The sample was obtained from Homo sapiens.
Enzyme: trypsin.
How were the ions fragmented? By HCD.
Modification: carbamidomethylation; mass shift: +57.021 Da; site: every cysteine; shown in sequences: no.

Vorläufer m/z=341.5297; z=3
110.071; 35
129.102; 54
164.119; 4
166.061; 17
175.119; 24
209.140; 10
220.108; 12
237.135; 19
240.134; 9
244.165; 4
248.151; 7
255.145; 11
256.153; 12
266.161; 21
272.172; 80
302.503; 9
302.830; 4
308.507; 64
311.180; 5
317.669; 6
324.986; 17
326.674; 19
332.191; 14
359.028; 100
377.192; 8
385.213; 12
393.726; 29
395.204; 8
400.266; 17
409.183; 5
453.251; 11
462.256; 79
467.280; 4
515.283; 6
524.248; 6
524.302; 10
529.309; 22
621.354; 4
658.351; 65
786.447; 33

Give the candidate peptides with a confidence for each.
VHKEEKPR 99%

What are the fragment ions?
175.119 -> y1 | 272.172 -> y2 | 400.266 -> y3 | 529.309 -> y4 | 658.351 -> y5 | 786.447 -> y6 | 393.726 -> y6²⁺ | 462.256 -> y7²⁺ | 308.507 -> y7³⁺ | 237.135 -> b2 | 255.145 -> y2-NH3 | 256.153 -> y4-H2O²⁺ | 385.213 -> y6-NH3²⁺ | 453.251 -> y7-H2O²⁺ | 209.140 -> a2 | 266.161 -> int. HK | 377.192 -> int. HKE-H2O | 395.204 -> int. HKE | 515.283 -> int. KEEK | 524.248 -> int. HKEE | 110.071 -> imm H